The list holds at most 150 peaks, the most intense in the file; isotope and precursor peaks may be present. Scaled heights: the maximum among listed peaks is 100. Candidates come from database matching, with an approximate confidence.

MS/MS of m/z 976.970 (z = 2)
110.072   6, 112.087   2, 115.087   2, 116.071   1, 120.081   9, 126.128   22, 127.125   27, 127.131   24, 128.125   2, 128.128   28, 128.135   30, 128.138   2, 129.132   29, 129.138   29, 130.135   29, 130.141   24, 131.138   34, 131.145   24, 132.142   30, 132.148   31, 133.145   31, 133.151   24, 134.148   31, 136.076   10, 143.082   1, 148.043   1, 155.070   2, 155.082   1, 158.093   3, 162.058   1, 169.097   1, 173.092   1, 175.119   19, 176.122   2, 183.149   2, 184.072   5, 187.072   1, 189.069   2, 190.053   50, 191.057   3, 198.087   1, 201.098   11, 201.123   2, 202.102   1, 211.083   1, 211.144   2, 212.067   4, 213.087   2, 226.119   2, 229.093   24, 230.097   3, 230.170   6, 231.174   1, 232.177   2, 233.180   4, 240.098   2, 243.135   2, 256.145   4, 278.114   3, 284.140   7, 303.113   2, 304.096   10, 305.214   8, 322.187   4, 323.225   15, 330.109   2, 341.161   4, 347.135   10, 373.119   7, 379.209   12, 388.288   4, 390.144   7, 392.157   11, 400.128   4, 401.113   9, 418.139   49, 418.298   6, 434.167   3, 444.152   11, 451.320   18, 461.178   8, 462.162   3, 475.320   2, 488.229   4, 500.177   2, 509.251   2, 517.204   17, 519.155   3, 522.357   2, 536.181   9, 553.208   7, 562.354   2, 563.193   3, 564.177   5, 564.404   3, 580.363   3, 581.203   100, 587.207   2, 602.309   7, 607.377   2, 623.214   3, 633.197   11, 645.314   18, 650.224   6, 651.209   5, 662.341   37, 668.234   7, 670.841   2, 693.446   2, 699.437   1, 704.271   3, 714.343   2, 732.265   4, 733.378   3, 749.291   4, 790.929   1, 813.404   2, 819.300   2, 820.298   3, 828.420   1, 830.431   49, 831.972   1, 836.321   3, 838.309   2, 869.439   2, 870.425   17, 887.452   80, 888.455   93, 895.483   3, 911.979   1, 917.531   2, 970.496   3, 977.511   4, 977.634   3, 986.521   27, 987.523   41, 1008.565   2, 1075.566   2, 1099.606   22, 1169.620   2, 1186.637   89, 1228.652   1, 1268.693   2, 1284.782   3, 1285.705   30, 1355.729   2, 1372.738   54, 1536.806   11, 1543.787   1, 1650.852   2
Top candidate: [Acetyl]-M[Oxidation]NNYSVSLVGPAPWGFR
Confidence in the match: 99%
Modifications: acetylation on the N-terminus and oxidation on M1
Elemental formula: C89H129N23O25S
Share of listed intensity explained: 77%
Bond coverage: 15 of 16
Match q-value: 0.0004
Protein match: PDZ and LIM domain protein 5 isoform X1 (PDLIM5, A0A9F5IT30)
Protein positions: 1-17
Organism: Python bivittatus
Measured neutral mass: 1951.925 Da
Order not fixed by the main ion series: P13-W14
Peaks accounted for: [(112.087, "imm. R-NH3"), (120.081, "imm. F"), (126.128, "tag reporter"), (127.125, "tag reporter"), (127.131, "tag reporter"), (128.125, "tag reporter"), (128.128, "tag reporter"), (128.135, "tag reporter"), (128.138, "tag reporter"), (129.132, "tag reporter"), (129.138, "tag reporter"), (130.135, "tag reporter"), (130.141, "tag reporter"), (131.138, "tag reporter"), (131.145, "tag reporter"), (132.142, "tag reporter"), (132.148, "tag reporter"), (133.145, "tag reporter"), (133.151, "tag reporter"), (134.148, "tag reporter"), (136.076, "imm. Y"), (155.082, "GP internal"), (158.093, "y1-NH3+"), (162.058, "a1+"), (169.097, "PA internal"), (175.119, "y1+"), (176.122, "y1+ 13C"), (190.053, "b1+"), (191.057, "b1+ 13C"), (201.098, "NN-CO internal"), (201.123, "SL internal"), (202.102, "NN-CO internal 13C"), (226.119, "GPA internal"), (229.093, "NN internal"), (230.097, "NN internal 13C"), (240.098, "b2-CH4SO+"), (256.145, "PW-CO internal"), (278.114, "NY internal"), (284.140, "PW internal"), (304.096, "b2+"), (322.187, "y2+"), (341.161, "PWG internal"), (379.209, "y3+"), (390.144, "a3+"), (392.157, "NNY internal"), (400.128, "b3-H2O+"), (401.113, "b3-NH3+"), (418.139, "b3+"), (488.229, "PWGF internal"), (509.251, "PAPWG internal"), (517.204, "b4-CH4SO+"), (553.208, "a4+"), (563.193, "b4-H2O+"), (564.177, "b4-NH3+"), (581.203, "b4+"), (645.314, "y5-NH3+"), (650.224, "b5-H2O+"), (651.209, "b5-NH3+"), (662.341, "y5+"), (668.234, "b5+"), (733.378, "y6+"), (749.291, "b6-H2O+"), (813.404, "y7-NH3+"), (830.431, "y7+"), (836.321, "b7-H2O+"), (870.425, "y8-NH3+"), (887.452, "y8+"), (986.521, "y9+"), (1099.606, "y10+"), (1169.620, "y11-NH3+"), (1186.637, "y11+"), (1285.705, "y12+"), (1372.738, "y13+")]

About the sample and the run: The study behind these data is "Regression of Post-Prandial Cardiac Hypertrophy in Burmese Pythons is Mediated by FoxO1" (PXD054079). Taxonomy: Python bivittatus. Conditions of this sample: material: heart ventricle tissue; mixed: pooled feeding timepoints (TMT multiplex). The proteins underwent trypsin digestion. The peptides were measured on Q Exactive HF-X. Multiply charged fragments may be listed at their singly charged m/z, since the data were charge-deconvoluted.